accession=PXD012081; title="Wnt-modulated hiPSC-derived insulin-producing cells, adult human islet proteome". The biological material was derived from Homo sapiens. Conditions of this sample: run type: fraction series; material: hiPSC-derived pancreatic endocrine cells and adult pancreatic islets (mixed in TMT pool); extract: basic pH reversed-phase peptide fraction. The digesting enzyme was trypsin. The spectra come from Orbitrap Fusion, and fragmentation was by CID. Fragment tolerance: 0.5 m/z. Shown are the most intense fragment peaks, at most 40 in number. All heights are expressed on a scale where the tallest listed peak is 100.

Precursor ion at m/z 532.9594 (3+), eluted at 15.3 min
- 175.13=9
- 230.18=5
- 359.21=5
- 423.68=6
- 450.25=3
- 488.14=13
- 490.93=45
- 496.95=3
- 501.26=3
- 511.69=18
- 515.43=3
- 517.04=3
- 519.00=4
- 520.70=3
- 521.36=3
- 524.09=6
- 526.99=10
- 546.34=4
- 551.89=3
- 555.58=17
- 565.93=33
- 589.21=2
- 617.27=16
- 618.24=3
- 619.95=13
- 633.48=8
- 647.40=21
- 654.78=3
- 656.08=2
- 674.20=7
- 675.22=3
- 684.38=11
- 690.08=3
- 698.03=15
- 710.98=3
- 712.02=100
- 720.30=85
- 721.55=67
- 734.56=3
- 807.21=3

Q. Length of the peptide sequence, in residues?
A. 9 residues.

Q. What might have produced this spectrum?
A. (+229.16)-EEEGVK(+229.16)YER 99%

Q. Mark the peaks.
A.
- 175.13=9 y1
- 230.18=5 ?
- 359.21=5 b1
- 423.68=6 ?
- 450.25=3 y3-NH3
- 488.14=13 b2
- 490.93=45 y6(2+)
- 496.95=3 ?
- 501.26=3 ?
- 511.69=18 ?
- 515.43=3 ?
- 517.04=3 ?
- 519.00=4 ?
- 520.70=3 ?
- 521.36=3 ?
- 524.09=6 ?
- 526.99=10 p-H2O(3+)
- 546.34=4 ?
- 551.89=3 ?
- 555.58=17 y7(2+)
- 565.93=33 b6(2+)
- 589.21=2 a3
- 617.27=16 b3
- 618.24=3 b3 iso1
- 619.95=13 y8(2+)
- 633.48=8 ?
- 647.40=21 b7(2+)
- 654.78=3 ?
- 656.08=2 ?
- 674.20=7 b4
- 675.22=3 b4 iso1
- 684.38=11 ?
- 690.08=3 ?
- 698.03=15 ?
- 710.98=3 ?
- 712.02=100 b8(2+)
- 720.30=85 ?
- 721.55=67 ?
- 734.56=3 ?
- 807.21=3 ?

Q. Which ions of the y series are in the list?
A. y1, y6, y7 and y8.